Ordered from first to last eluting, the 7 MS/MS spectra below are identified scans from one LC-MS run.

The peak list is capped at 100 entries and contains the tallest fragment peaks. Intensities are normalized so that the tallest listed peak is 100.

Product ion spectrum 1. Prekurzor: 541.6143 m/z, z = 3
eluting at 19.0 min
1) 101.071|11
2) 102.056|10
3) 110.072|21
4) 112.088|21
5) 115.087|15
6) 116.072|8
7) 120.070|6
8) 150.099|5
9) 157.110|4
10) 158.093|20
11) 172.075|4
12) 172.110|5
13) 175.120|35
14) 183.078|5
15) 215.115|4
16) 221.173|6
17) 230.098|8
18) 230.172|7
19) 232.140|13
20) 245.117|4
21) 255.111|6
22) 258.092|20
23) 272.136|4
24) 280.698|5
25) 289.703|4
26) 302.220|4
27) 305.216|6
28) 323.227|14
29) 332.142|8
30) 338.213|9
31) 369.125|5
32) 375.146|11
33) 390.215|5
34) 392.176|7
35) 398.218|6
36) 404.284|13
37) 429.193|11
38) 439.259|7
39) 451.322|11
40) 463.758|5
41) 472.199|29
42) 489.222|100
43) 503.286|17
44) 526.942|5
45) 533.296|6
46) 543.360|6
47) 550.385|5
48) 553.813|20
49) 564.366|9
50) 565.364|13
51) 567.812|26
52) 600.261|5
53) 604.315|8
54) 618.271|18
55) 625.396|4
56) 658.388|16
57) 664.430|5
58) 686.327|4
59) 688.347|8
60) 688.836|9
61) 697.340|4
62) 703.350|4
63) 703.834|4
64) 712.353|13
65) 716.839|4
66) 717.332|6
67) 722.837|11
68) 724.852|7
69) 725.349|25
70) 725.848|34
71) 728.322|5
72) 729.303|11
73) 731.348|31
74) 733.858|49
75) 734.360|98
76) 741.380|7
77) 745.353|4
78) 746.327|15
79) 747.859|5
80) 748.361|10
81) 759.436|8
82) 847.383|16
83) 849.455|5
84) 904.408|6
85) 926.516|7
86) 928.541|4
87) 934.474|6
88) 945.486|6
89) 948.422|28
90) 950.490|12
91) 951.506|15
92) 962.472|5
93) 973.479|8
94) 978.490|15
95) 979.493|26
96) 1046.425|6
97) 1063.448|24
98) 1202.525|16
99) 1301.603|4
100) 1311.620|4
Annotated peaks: 175.120 is y1, 232.140 is y2, 392.176 is y3, 489.222 is y4, 245.117 is y4++, 618.271 is y5, 746.327 is y6, 847.383 is y7, 948.422 is y8, 1063.448 is y9, 404.284 is b1, 280.698 is b2++, 338.213 is b3++, 439.259 is b5++, 503.286 is b6++, 567.812 is b7++, 724.852 is b10++, 157.110 is y1-H2O, 158.093 is y1-NH3, 215.115 is y2-NH3, 375.146 is y3-NH3, 472.199 is y4-NH3, 600.261 is y5-H2O, 728.322 is y6-H2O, 729.303 is y6-NH3, 1046.425 is y9-NH3, 1202.525 is y10-NH3, 543.360 is b2-NH3, 658.388 is b3-NH3, 759.436 is b4-NH3, 101.071 is imm Q, 102.056 is imm E, 112.088 is imm R-NH3, 305.216 is whole tag
Peptide call: [TMTpro]-VRDTTQEPC[Carbamidomethyl]GR
Match probability: 0.99

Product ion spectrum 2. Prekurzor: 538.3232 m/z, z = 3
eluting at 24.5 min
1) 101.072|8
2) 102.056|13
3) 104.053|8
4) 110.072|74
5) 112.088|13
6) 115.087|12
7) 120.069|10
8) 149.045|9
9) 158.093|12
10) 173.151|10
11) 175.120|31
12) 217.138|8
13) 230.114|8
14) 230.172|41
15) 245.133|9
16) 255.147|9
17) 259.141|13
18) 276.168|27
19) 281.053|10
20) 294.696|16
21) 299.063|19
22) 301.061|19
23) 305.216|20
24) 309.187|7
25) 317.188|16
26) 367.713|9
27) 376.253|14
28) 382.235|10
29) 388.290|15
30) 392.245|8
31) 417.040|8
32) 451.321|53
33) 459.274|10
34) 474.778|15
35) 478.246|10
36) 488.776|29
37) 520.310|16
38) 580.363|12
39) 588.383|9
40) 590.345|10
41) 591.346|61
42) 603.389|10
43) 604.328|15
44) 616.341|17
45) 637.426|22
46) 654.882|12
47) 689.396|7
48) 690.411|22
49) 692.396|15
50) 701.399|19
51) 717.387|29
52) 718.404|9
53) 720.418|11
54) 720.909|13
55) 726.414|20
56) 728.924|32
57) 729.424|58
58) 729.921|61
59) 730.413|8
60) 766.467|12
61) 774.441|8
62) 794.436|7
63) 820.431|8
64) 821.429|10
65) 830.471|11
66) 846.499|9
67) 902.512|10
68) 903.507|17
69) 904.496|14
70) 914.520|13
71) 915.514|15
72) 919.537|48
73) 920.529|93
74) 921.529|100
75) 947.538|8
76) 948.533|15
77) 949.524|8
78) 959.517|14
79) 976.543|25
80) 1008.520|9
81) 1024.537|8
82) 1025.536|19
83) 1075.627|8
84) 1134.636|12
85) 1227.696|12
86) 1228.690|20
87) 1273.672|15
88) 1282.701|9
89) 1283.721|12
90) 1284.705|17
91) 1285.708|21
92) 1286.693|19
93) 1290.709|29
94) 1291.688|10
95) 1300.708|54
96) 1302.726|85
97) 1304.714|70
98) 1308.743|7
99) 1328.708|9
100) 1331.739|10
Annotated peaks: 451.321 is y1, 637.426 is y3, 766.467 is y4, 317.188 is b3++, 367.713 is b4++, 976.543 is b6, 488.776 is b6++, 1075.627 is b7, 616.341 is b3-NH3, 717.387 is b4-NH3, 830.471 is b5-NH3, 959.517 is b6-NH3, 102.056 is imm E, 112.088 is imm R-NH3, 305.216 is whole tag
Peptide call: [TMTpro]-GRDTIEVSK[TMTpro]
Match probability: 0.90

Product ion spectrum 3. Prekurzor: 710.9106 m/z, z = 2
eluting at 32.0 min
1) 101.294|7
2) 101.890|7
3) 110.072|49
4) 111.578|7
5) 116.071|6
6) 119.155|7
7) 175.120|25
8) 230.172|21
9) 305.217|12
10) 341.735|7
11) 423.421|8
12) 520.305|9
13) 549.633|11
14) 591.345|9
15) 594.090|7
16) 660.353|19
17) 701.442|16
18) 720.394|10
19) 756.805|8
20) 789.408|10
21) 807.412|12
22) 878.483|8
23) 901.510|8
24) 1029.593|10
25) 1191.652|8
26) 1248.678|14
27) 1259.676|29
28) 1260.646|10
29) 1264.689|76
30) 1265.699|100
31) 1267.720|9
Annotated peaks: 175.120 is y1, 701.442 is y7, 901.510 is y9, 1029.593 is y10, 520.305 is b2, 591.345 is b3, 720.394 is b4, 807.412 is b5, 789.408 is b5-H2O, 305.217 is whole tag
Peptide call: [TMTpro]-SQAESVAGVLR
Match probability: 0.99

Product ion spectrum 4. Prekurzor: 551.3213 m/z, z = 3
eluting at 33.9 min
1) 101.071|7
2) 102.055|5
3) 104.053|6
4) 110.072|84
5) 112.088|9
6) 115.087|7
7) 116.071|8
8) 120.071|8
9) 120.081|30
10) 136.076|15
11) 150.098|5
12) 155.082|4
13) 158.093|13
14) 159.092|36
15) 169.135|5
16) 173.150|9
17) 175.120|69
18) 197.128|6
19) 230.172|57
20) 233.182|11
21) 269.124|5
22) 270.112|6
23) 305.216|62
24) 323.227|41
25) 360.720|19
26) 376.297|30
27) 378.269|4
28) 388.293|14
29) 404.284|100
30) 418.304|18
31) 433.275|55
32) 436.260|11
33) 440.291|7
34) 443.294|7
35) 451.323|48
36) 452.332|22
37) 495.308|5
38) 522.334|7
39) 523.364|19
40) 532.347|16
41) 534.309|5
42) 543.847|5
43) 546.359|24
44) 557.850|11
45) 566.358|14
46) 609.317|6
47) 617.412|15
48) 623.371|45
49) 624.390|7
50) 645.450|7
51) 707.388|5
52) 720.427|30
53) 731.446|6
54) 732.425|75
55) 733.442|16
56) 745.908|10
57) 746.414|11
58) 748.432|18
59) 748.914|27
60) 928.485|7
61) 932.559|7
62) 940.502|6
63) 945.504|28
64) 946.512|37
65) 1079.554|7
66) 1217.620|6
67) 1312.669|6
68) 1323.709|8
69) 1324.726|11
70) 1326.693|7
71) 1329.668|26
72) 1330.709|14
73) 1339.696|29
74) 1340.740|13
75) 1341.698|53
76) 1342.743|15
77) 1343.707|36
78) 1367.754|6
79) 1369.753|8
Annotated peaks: 451.323 is y1, 566.358 is y2, 623.371 is y3, 720.427 is y4, 360.720 is y4++, 433.275 is b1, 546.359 is b2, 732.425 is b4, 101.071 is imm Q, 305.216 is whole tag
Peptide call: [TMTpro]-QIADLSPGDK[TMTpro]
Match probability: 0.90

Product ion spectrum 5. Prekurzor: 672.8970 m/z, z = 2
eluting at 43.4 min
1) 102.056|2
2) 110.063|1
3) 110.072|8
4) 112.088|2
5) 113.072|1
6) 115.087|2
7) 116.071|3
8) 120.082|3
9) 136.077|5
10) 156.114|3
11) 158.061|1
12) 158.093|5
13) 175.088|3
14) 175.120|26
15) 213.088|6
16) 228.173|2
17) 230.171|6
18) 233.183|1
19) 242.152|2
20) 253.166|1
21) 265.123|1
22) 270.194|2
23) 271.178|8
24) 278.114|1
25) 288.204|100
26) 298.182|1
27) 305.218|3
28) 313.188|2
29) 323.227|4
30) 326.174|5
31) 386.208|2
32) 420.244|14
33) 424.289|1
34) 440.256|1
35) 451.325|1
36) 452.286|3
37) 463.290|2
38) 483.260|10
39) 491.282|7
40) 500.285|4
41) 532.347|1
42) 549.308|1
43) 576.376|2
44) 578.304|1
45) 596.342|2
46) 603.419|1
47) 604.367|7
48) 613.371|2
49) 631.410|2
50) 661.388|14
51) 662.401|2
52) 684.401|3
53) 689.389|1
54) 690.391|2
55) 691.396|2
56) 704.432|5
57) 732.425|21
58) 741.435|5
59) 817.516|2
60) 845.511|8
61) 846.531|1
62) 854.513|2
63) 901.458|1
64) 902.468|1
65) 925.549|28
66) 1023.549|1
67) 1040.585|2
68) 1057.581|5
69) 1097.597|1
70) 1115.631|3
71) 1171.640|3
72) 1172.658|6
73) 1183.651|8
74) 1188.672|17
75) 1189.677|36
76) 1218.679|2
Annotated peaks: 175.120 is y1, 288.204 is y2, 500.285 is y4, 613.371 is y5, 684.401 is y6, 741.435 is y7, 854.513 is y8, 925.549 is y9, 420.244 is b1, 491.282 is b2, 604.367 is b3, 661.388 is b4, 732.425 is b5, 845.511 is b6, 1057.581 is b8, 158.093 is y1-NH3, 270.194 is y2-H2O, 271.178 is y2-NH3, 386.208 is y3-NH3, 483.260 is y4-NH3, 596.342 is y5-NH3, 298.182 is y5-H2O++, 463.290 is a2, 576.376 is a3, 704.432 is a5, 817.516 is a6, 213.088 is internal PD, 242.152 is internal ALG, 313.188 is internal ALGA, 326.174 is internal LPD, 112.088 is imm R-NH3, 305.218 is whole tag
Peptide call: [TMTpro]-DALGALPDLR
Match probability: 0.99

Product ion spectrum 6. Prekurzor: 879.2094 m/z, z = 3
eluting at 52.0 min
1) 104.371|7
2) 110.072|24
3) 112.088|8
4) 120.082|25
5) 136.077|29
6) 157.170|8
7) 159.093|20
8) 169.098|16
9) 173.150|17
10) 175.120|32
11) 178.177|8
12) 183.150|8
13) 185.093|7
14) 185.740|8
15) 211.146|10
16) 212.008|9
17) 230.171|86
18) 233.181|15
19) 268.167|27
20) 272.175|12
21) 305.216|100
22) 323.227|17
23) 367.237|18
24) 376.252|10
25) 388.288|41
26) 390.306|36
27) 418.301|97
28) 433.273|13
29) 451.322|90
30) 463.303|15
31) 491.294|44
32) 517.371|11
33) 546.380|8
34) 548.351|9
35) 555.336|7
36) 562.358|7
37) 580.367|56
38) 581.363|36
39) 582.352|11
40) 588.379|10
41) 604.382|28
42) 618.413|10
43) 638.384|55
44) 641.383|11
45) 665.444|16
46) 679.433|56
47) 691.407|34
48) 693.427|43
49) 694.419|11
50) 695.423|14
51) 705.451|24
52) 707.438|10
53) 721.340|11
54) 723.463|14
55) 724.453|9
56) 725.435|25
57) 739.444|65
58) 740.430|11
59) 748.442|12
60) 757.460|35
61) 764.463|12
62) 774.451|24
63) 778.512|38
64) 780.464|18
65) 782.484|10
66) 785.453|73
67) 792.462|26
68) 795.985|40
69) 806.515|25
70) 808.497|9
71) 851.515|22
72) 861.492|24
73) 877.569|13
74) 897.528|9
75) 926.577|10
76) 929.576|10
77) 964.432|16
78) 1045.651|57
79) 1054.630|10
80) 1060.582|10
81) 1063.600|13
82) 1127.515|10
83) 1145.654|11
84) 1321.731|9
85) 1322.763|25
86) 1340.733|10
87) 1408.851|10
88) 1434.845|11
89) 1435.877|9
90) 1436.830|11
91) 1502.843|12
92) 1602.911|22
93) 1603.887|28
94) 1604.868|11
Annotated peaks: 451.322 is y1, 580.367 is y2, 679.433 is y3, 778.512 is y4, 877.569 is y5, 1045.651 is y7, 418.301 is b1, 581.363 is b2, 638.384 is b3, 785.453 is b4, 739.444 is b7++, 795.985 is b8++, 929.576 is b11++, 562.358 is y2-H2O, 390.306 is a1, 757.460 is a4, 268.167 is internal PAV, 367.237 is internal PAVV, 693.427 is internal PYK[TMTpro], 806.515 is internal PYK[TMTpro]I, 120.082 is imm F, 136.077 is imm Y, 305.216 is whole tag
Peptide call: [TMTpro]-LYGFPYK[TMTpro]IPAVVVEK[TMTpro]
Match probability: 0.99

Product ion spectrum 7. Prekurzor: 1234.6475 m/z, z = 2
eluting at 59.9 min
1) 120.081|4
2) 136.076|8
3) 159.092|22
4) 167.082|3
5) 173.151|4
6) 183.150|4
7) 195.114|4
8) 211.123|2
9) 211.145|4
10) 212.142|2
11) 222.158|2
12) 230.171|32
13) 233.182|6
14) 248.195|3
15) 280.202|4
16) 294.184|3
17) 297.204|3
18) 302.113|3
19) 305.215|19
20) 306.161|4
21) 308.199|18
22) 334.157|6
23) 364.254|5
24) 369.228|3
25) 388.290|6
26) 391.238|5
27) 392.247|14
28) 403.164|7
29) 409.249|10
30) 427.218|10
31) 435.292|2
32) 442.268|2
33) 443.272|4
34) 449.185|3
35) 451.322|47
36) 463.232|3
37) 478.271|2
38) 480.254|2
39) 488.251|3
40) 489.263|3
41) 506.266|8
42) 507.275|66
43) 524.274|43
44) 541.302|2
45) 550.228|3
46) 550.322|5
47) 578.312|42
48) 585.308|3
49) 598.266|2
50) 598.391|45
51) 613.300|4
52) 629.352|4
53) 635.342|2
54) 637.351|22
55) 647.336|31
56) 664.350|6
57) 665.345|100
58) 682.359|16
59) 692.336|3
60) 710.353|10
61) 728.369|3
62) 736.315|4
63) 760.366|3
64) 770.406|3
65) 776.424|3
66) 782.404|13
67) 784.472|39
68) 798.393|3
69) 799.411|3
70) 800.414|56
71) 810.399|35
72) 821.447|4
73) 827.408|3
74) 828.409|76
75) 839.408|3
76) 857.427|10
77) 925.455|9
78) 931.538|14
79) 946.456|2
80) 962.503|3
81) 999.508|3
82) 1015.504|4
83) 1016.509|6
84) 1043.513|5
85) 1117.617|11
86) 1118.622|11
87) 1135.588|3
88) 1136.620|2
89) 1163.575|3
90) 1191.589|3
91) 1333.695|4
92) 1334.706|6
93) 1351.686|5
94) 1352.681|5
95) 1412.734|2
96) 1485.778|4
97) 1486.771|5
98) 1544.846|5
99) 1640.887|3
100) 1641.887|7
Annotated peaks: 451.322 is y1, 598.391 is y2, 784.472 is y3, 931.538 is y4, 1117.617 is y5, 1333.695 is y7, 1640.887 is y10, 392.247 is b1, 507.275 is b2, 578.312 is b3, 665.345 is b4, 828.409 is b5, 925.455 is b6, 1351.686 is b10, 489.263 is b2-H2O, 647.336 is b4-H2O, 810.399 is b5-H2O, 364.254 is a1, 550.322 is a3, 637.351 is a4, 800.414 is a5, 183.150 is internal PI-CO, 195.114 is internal PP, 211.145 is internal PI, 302.113 is internal DW, 306.161 is internal WF-CO, 308.199 is internal PPI, 334.157 is internal WF, 403.164 is internal TDW, 409.249 is internal PPIT, 427.218 is internal PITD, 449.185 is internal DWF, 524.274 is internal PPITD, 550.228 is internal TDWF, 613.300 is internal PITDW, 710.353 is internal PPITDW, 760.366 is internal PITDWF, 120.081 is imm F, 136.076 is imm Y, 159.092 is imm W, 305.215 is whole tag, 1118.622 is y5 13C, 1334.706 is y7 13C, 1352.681 is b10 13C
Peptide call: [TMTpro]-SDASYPPITDWFWFK[TMTpro]
Match probability: 0.99

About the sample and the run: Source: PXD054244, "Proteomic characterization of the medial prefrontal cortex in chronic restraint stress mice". Sample origin: Mus musculus. Recorded for this sample: material: medial prefrontal cortex. Proteins were subjected to digestion with trypsin. MS used: Orbitrap Fusion Lumos.